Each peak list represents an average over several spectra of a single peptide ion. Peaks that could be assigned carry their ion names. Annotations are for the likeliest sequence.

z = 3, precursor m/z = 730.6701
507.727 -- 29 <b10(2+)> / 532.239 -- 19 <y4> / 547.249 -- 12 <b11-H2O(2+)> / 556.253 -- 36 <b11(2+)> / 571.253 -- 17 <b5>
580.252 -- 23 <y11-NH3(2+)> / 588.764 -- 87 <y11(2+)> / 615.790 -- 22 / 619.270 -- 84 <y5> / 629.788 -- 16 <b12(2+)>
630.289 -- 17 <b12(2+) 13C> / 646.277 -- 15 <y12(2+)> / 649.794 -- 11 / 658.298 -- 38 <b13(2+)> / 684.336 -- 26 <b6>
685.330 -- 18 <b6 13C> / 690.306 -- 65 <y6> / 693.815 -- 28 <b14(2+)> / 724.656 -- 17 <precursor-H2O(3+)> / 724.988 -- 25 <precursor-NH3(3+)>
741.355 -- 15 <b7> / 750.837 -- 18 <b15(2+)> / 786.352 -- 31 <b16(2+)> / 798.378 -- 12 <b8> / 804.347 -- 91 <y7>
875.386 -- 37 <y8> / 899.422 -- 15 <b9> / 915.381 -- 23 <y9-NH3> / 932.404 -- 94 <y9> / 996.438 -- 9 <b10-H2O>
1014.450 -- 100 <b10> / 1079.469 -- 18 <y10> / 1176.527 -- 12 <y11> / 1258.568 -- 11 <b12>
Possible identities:
1. AYQHALGGTDPFGANASNENR: confident, 99%
Chemical formula: C92H136N30O33 | Theoretical neutral mass: 2188.9886 Da | Share of listed intensity explained: 97% | Bond coverage: 13 of 20 | Order not fixed by the main ion series: A1-A5, N18-R21

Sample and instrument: The sample material stems from Zea mays. Ions fragmented via CID.